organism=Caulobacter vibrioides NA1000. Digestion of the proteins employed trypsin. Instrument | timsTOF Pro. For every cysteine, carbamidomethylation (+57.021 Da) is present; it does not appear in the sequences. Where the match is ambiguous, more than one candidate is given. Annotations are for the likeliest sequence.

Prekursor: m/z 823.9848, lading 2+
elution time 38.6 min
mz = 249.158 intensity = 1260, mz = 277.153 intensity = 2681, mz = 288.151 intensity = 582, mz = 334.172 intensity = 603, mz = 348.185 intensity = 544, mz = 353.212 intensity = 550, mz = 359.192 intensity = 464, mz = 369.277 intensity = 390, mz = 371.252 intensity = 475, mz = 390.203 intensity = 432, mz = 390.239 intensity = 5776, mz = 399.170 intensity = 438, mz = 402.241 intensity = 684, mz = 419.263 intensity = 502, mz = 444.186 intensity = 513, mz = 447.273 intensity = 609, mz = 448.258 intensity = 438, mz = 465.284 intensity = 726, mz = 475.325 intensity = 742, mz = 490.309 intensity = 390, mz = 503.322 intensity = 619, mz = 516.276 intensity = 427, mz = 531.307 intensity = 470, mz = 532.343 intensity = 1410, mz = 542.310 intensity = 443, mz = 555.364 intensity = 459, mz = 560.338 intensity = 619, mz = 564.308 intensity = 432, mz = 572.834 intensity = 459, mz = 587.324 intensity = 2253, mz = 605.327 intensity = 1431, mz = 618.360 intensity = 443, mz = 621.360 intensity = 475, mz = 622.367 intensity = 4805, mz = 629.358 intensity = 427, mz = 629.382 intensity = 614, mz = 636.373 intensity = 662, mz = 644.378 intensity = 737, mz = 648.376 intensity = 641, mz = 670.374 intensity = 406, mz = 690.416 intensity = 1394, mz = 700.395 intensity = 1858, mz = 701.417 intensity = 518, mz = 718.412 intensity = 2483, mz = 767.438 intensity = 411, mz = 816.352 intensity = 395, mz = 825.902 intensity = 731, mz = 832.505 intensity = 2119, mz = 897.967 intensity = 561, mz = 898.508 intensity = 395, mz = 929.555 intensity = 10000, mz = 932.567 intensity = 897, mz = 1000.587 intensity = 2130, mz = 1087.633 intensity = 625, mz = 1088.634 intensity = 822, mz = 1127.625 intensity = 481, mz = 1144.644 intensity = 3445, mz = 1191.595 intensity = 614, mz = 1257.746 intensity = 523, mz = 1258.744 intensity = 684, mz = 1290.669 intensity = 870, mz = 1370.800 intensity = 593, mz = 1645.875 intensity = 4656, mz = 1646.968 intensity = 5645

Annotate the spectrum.
y5 (622.37); y7 (832.51); y8 (929.56); y8++ (465.28); y9 (1000.59); y10 (1087.63); y11 (1144.64); y11++ (572.83); y12 (1257.75); y12++ (629.36); y13 (1370.80); y14++ (767.44); b2 (277.15); b3 (390.24); b4 (503.32); b5 (560.34); b7 (718.41); y11-NH3 (1127.63); y11-NH3++ (564.31); b7-H2O (700.40); b12-H2O++ (621.36); a2 (249.16); a4 (475.33); a7 (690.42); parent (1646.97); PPLPH internal (542.31); y10 13C (1088.63); y12 13C (1258.74)

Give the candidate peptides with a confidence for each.
LYILGSAPPLPHQLK
Match confidence: 0.99

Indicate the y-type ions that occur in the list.
y5, y7, y8, y9, y10, y11, y12, y13 and y14.

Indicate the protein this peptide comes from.
GumN superfamily protein (CCNA_03815, A0A0H3CEF6), residues 61 to 75.

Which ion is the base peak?
The m/z 929.555 peak is y8, meaning the last 8 residues (PPLPHQLK), charge 1+.

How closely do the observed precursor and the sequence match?
By calculation the m/z is 823.9851, which means an error of -0.3 ppm.